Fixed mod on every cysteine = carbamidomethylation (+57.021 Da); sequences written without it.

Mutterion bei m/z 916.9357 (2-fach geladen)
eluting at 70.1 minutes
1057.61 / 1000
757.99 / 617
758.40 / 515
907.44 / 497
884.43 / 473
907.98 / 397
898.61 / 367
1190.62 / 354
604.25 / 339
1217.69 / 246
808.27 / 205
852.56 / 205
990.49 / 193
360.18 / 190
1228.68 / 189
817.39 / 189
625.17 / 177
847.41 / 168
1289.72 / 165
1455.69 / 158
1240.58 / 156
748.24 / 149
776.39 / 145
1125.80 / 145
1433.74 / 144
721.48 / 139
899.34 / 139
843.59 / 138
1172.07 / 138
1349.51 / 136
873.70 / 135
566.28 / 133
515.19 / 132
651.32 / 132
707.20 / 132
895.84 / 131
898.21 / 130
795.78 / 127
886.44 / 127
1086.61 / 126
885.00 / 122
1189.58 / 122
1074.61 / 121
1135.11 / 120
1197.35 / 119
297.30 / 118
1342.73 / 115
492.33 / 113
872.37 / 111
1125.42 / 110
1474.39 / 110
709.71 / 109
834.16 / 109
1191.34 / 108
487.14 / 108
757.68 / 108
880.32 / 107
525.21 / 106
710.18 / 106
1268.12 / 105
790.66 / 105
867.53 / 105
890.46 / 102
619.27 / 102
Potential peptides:
* GTGLAN[Deamidated]TCPIVEGASEGAK (0.98)
Precursor mass error: -2.9 ppm; Explained intensity: 25%; Source protein: Uncharacterized protein (AB1Y20_017967, A0AB34JM48); Precursor neutral mass: 1831.857 Da; Residues the ladder does not order: G1-A5, P9-I10, V11-E12, G13-A14, S15-K19
Interpreted peaks:
| m/z | ion |
|---|---|
| 515.19 | b(6) |
| 619.27 | y(7) |
| 758.40 | b(8)-H2O |
| 776.39 | b(8) |
| 847.41 | y(9) |
| 907.44 | p-H2O^2 |
| 1057.61 | y(11) |
| 1217.69 | y(12) |
| 1342.73 | b(14) |
| 1433.74 | y(14) |

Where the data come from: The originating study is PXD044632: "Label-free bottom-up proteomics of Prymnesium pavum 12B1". Organism(s): Prymnesium parvum. Sample conditions: strain: 12B1; material: lyophilized cell pellet; extract: tryptic peptides (urea/SDS lysate). The digesting enzyme was trypsin. Spectra from Orbitrap Fusion, fragmentation method CID. MS2 resolution: low (0.5 m/z tolerance).